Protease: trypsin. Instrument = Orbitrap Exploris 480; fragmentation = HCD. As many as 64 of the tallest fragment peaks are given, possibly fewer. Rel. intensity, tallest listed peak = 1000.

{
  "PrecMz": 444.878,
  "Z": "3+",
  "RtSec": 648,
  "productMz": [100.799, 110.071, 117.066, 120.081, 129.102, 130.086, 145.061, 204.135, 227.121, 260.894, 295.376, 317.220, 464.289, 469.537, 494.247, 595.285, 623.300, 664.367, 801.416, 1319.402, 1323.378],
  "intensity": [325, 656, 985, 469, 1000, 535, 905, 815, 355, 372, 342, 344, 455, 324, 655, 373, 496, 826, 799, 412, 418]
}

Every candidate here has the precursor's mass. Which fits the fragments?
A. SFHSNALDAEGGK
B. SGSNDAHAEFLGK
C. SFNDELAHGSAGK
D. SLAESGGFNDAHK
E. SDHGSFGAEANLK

SGSNDAHAEFLGK, candidate B. Counting the matched b and y ions gives 2 for A, 8 for B, 2 for C, 1 for D and 1 for E.

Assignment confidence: almost certain, 99%
Fragment assignments:
204.135 → y2
317.220 → y3
464.289 → y4
664.367 → y6
801.416 → y7
494.247 → y9++
623.300 → y12++
145.061 → b2
129.102 → y1-H2O
130.086 → y1-NH3
117.066 → a2
110.071 → imm. H
120.081 → imm. F